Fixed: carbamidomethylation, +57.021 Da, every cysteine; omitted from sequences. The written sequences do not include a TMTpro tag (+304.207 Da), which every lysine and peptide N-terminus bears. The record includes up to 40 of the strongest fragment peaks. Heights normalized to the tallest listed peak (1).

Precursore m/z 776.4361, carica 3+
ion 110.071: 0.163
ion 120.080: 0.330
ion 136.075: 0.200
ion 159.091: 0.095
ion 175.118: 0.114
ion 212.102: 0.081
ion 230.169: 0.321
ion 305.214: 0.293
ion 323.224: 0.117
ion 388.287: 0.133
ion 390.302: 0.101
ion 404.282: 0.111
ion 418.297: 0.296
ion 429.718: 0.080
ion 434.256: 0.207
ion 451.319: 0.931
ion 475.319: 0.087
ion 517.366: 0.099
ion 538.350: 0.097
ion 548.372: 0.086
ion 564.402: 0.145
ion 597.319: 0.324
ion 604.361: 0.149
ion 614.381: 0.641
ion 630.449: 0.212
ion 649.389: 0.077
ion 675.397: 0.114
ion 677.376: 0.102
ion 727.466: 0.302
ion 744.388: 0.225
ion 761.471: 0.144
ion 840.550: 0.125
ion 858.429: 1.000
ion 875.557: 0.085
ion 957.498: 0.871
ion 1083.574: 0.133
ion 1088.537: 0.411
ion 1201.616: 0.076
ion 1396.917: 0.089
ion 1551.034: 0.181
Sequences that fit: {"EYFNVMLGTQLLYK": "very high"}
Mods: only the fixed ones; Formula: C97[13C]14H173N19[15N]4O28S; Share of listed intensity explained: 64%; Cleavages seen: 11 of 13; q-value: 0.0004; Precursor neutral mass: 2326.286 Da
Assignments:
b(4): 858.429
y(1): 451.319
b(5): 957.498
y(2): 614.381
b(6): 1088.537
F immonium: 120.080
b(2): 597.319
y(3): 727.466
whole tag: 305.214
b(3): 744.388
b(1): 434.256
Y immonium: 136.075
y(4): 840.550
b(7): 1201.616

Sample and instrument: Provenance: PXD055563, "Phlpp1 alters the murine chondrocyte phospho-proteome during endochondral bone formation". The sample originates from Mus musculus. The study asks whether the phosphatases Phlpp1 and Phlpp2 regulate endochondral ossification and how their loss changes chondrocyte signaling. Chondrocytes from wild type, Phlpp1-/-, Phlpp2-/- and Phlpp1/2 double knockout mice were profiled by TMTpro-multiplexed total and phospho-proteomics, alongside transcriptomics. Sample conditions: material: chondrocytes; extract: total protein (unenriched); fraction: 11. Digested with trypsin. MS/MS acquired on Orbitrap Fusion Lumos.